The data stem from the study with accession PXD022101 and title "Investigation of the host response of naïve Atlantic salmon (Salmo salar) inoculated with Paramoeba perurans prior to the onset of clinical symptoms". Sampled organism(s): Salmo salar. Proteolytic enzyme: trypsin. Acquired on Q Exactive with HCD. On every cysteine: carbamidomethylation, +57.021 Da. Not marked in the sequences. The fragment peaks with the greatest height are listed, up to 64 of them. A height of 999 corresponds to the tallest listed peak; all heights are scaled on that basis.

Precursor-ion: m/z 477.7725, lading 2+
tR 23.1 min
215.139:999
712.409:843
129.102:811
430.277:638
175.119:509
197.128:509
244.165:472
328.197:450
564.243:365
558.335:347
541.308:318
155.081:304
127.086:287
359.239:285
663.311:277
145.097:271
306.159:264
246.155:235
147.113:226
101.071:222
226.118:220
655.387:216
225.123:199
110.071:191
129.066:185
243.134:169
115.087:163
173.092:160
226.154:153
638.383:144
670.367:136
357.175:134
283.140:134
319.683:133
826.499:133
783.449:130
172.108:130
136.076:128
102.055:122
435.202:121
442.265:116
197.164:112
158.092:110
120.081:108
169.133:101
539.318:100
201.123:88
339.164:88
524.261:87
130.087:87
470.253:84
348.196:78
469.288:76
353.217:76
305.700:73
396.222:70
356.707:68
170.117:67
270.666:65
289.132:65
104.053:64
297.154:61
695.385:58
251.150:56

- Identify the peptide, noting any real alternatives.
  EIGPQALAR (secure, 99%)

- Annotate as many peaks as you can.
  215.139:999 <a2>
712.409:843 <y7>
129.102:811 <?>
430.277:638 <y4>
175.119:509 <y1>
197.128:509 <?>
244.165:472 <?>
328.197:450 <y6²⁺>
564.243:365 <?>
558.335:347 <y5>
541.308:318 <y5-NH3>
155.081:304 <int. GP>
127.086:287 <int. GP-CO>
359.239:285 <y3>
663.311:277 <?>
145.097:271 <?>
306.159:264 <?>
246.155:235 <y2>
147.113:226 <?>
101.071:222 <Q immonium>
226.118:220 <int. PQ>
655.387:216 <y6>
225.123:199 <b2-H2O>
110.071:191 <?>
129.066:185 <?>
243.134:169 <b2>
115.087:163 <?>
173.092:160 <?>
226.154:153 <?>
638.383:144 <?>
670.367:136 <?>
357.175:134 <?>
283.140:134 <int. GPQ>
319.683:133 <y6-NH3²⁺>
826.499:133 <?>
783.449:130 <?>
172.108:130 <?>
136.076:128 <?>
102.055:122 <a1>
435.202:121 <?>
442.265:116 <?>
197.164:112 <?>
158.092:110 <y1-NH3>
120.081:108 <?>
169.133:101 <?>
539.318:100 <?>
201.123:88 <?>
339.164:88 <?>
524.261:87 <?>
130.087:87 <?>
470.253:84 <?>
348.196:78 <y7-NH3²⁺>
469.288:76 <?>
353.217:76 <?>
305.700:73 <?>
396.222:70 <int. IGPQ>
356.707:68 <y7²⁺>
170.117:67 <?>
270.666:65 <?>
289.132:65 <?>
104.053:64 <?>
297.154:61 <int. PQA>
695.385:58 <y7-NH3>
251.150:56 <?>